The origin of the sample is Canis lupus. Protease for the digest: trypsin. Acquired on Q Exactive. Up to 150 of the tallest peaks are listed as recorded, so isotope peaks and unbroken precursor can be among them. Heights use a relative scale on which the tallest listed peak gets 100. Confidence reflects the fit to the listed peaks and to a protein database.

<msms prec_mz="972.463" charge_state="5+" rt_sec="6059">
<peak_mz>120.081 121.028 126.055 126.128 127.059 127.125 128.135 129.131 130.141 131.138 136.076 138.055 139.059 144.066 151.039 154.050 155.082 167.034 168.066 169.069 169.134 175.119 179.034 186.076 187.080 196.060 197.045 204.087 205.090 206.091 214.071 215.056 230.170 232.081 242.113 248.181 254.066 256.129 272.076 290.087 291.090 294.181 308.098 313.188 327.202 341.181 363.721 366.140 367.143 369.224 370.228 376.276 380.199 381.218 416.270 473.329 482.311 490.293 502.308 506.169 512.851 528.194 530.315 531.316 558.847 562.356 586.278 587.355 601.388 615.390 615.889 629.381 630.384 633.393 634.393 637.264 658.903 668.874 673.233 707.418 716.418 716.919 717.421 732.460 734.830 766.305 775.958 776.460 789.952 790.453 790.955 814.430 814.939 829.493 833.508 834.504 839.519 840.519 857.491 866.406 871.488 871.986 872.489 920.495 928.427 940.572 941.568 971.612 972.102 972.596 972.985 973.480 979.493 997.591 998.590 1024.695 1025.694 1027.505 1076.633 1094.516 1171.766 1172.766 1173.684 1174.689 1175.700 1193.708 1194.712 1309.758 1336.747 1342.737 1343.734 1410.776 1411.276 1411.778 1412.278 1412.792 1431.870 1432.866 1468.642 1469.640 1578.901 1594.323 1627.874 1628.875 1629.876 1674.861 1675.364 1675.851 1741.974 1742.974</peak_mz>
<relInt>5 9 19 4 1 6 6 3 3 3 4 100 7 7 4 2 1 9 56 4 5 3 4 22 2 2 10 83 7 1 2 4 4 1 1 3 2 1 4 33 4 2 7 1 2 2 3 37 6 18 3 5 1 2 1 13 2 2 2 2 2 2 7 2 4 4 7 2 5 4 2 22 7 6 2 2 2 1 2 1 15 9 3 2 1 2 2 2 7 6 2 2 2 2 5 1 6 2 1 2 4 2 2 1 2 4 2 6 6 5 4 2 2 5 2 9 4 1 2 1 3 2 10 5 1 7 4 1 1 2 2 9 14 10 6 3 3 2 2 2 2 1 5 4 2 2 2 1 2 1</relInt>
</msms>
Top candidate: not identified
Precursor neutral mass: 4857.279 Da